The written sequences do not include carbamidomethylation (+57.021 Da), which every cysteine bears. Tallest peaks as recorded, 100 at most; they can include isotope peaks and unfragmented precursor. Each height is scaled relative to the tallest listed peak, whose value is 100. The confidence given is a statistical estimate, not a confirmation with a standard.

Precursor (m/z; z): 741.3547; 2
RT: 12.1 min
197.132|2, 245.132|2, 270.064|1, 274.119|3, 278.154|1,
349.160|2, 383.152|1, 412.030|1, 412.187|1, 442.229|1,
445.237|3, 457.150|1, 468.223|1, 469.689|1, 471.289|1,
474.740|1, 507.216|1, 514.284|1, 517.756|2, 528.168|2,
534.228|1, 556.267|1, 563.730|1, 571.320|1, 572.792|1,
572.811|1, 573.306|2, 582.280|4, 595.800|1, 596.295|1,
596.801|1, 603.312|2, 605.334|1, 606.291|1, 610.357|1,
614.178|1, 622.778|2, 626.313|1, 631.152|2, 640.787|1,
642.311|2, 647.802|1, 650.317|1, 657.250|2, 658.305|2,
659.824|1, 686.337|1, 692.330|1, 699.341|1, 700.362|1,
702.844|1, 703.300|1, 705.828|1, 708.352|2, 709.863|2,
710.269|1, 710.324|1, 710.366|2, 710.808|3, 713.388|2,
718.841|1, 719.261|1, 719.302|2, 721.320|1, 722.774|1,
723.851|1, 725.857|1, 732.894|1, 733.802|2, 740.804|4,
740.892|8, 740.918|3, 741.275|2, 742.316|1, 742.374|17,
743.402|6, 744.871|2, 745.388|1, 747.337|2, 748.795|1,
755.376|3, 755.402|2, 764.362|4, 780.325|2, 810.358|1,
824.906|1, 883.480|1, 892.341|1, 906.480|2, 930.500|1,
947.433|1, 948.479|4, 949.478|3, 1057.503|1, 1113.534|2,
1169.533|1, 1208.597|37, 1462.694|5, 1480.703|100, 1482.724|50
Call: SWPYVM(ox)KEPSNK
Probability correct: 80%
Not ruled out: another sequence or form (20%)
Neutral mass: 1480.695 Da
Peaks accounted for:
- 445.237: y4
- 948.479: y8
- 474.740: y8^2
- 556.267: y9^2 +Y
- 1208.597: y10 +P
- 274.119: b2 +SW
- 534.228: b4 +PY
- 780.325: b6 +VM(ox)
- 595.800: y10-H2O^2
- 596.295: y10-NH3^2
- 596.801: y10-NH3^2 iso1
- 949.478: y8 iso1

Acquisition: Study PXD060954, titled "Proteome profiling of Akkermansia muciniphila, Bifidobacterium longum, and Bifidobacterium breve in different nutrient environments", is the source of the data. The material is from Akkermansia muciniphila ATCC BAA-835. Sample conditions: strain: ATCC BAA-835; treatment: monoculture; medium: BHI base medium; material: cell pellet; time: 24 h. The digestion used trypsin. Instrument | timsTOF Pro.